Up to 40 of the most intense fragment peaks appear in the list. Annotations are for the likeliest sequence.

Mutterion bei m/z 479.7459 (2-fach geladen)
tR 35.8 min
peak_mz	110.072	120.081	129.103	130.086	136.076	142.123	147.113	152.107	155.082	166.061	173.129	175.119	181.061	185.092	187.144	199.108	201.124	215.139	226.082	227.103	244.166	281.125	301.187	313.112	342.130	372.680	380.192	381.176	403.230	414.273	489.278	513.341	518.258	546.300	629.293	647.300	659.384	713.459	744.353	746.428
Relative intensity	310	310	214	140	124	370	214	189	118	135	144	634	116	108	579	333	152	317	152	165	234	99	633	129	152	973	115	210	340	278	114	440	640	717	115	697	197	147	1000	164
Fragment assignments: 175.119 y1 +R; 403.230 y3 +ID; 518.258 y4 +D; 647.300 y5 +E; 744.353 y6 +P; 372.680 y6^2; 215.139 b2 +LT; 629.293 y5-H2O; 187.144 a2; 199.108 int(TP); 227.103 int(PE); 342.130 int(PED)
Best match: LTPEDIDR
P(correct): 99%
PTMs: none; Formula: C40H67N11O16; Share of listed intensity explained: 49%; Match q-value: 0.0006; Order not fixed by the main ion series: L1-T2, I6-D7

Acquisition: The sample was taken from Drosophila melanogaster. Protease used: trypsin. Precursors were fragmented using HCD; instrument: Q Exactive.